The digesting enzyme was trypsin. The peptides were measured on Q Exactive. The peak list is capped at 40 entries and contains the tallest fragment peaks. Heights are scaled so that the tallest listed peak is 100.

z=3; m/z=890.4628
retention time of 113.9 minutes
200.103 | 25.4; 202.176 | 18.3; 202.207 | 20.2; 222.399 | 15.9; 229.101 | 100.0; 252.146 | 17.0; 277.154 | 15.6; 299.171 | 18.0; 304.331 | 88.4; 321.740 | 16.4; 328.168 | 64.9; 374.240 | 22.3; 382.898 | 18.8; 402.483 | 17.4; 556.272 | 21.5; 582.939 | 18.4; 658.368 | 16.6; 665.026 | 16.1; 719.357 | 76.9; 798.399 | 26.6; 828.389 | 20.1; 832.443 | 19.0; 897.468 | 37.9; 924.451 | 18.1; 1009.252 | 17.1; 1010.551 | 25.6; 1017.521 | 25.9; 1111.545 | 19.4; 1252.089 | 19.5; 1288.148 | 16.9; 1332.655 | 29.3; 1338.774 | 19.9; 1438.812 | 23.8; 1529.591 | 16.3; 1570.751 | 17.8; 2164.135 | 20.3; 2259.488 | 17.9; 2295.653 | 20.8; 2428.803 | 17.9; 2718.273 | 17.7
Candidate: AQEQVLEVLPMVSEVNAISEELNK (fairly high)
Precursor mass error: +1.4 ppm
Share of listed intensity explained: 39%
Bond coverage: 11 of 23
Neutral mass: 2668.367 Da
Residues whose order the peaks leave open: A1-Q2, E3-V5, L6-E7, P10-V12, S13-V15, N16-A17, S19-E20, L22-K24
What each peak is: 200.10 = b2; 252.15 = y4++; 299.17 = int(NAI); 328.17 = int(PMV); 374.24 = y3; 556.27 = b5; 719.36 = y6; 798.40 = b7; 832.44 = y7; 897.47 = b8; 1010.55 = b9; 1017.52 = y9; 1332.66 = y12